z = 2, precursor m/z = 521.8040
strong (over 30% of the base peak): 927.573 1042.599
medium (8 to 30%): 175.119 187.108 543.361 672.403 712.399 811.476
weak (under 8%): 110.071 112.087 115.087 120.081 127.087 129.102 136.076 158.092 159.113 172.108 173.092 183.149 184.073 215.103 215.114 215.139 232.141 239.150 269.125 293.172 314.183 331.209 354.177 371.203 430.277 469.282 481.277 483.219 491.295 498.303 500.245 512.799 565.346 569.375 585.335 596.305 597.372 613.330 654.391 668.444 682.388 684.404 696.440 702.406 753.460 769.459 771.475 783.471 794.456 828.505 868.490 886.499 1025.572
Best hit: DVRELVVGR
Posterior probability: 0.99
PTMs: none
Calculated monoisotopic mass: 1041.5931 Da
Mass error: +0.3 ppm
Bond coverage: 8 of 8
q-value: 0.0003
Protein match: Kinesin-like protein KIF1B (KIF1B, O60333)
Residues: 1310-1318
Organism: Homo sapiens
Neutral mass: 1041.593 Da
Peak annotations: y8 (927.573); parent (1042.599); y6 (672.403); a2 (187.108); b6 (712.399); y1 (175.119); y5 (543.361); b5 (613.330); y7 (828.505); y4 (430.277); y2-17 (215.114); y1-17 (158.092); y3 (331.209); a6 (684.404); b8 (868.490); imm(R-17) (112.087); y6-18 (654.391); b2 (215.103); y3-17 (314.183); b4-17 (483.219); b3 (371.203); y2 (232.141); b4 (500.245); parent-18^2 (512.799); b5-17 (596.305); b3-17 (354.177); a5 (585.335); int(VREL) (498.303)

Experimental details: The sample analysed here came from Homo sapiens. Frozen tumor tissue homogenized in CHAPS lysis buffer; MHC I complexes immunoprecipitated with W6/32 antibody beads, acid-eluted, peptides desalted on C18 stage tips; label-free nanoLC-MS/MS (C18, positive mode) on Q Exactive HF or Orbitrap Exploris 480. Conditions of this sample: material: lung tumor tissue; clinical group: non-small cell lung carcinoma; extract: MHC class I immunoprecipitation (W6/32), eluted peptides. The analysis was done without digesting the sample with a protease.